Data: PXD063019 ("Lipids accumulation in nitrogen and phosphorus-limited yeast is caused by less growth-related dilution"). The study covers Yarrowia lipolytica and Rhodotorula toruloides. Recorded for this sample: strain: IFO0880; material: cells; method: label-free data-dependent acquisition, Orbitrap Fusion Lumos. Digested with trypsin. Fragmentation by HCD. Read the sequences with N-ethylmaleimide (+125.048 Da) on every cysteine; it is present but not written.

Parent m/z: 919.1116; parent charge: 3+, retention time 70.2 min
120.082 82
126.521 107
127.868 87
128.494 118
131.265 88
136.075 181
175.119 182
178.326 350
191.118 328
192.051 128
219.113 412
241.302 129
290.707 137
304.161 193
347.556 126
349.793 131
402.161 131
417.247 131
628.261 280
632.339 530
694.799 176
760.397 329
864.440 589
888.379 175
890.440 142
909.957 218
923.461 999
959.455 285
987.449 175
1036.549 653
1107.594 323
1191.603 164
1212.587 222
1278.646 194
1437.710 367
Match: AFIPTEGNEPYVSDQALYQSQIER, probability 99%
Modifications: none
Chemical formula: C122H183N31O42
Error: -0.3 ppm
Share of listed intensity explained: 65%
Bond coverage: 12 of 23
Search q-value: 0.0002
Neutral mass: 2754.313 Da
Cleavage: one end was not made by the enzyme
Marked peaks:
mz,ion
175.12,y(1)
304.16,y(2)
417.25,y(3)
632.34,y(5)
760.40,y(6)
923.46,y(7)
1036.55,y(8)
1107.59,y(9)
1437.71,y(12)
1212.59,y(21)++
219.11,b(2)
959.46,b(9)
890.44,y(15)-NH3++
191.12,a(2)
402.16,internal-TEGN
628.26,internal-PTEGNE
120.08,imm(F)
136.08,imm(Y)